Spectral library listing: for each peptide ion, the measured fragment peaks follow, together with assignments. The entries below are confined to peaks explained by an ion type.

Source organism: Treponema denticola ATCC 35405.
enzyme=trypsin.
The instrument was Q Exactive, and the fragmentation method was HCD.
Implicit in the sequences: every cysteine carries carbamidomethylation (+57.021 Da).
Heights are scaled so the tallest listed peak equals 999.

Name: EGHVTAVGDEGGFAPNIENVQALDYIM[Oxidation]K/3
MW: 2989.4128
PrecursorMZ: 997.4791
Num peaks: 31
120.081 999 imm(F)
129.102 197 y1-H2O
136.076 228 imm(Y)
147.113 140 y1
212.103 918 b4 2+
230.150 169 y2-CH4SO
294.149 456 y2
306.120 126 b3-H2O
324.131 469 b3
325.187 314 PNI internal
407.233 160 y3
423.199 236 b4
454.233 218 PNIE internal
506.234 144 b5-H2O
506.299 153 y4-CH4SO
524.247 202 b5
568.276 136 PNIEN internal
570.297 233 y4
577.273 318 b6-H2O
595.284 357 b6
621.326 151 y5-CH4SO
667.344 143 PNIENV internal
676.343 139 b7-H2O
685.323 176 y5
694.353 363 b7
805.450 135 y7-CH4SO
866.404 146 b9
869.446 134 y7
1109.488 272 b12
1256.555 136 b13
1327.593 238 b14
Confidence: secure

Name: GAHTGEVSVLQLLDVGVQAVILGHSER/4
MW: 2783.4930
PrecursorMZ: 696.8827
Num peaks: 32
175.119 261 y1
187.108 390 VS internal
201.124 452 EV-CO internal
214.155 180 LQ-CO internal
215.103 215 DV internal
229.118 182 EV internal
242.150 646 LQ internal
266.125 204 b3
272.124 391 DVG internal
285.156 250 GVQ internal
299.173 168 VQA internal
342.202 213 LLD internal
356.194 210 GVQA internal
371.194 160 DVGV internal
385.208 173 LDVG internal
391.194 215 y3
528.252 219 y4
553.235 315 b6
585.275 965 y5
652.306 414 b7
721.326 883 b8-H2O
739.337 541 b8
811.442 999 y7
820.395 735 b9-H2O
838.405 602 b9
910.511 706 y8
951.491 340 b10
981.549 882 y9
1079.548 263 b11
1092.572 200 y10-NH3
1109.608 824 y10
1265.697 443 y12
Confidence: secure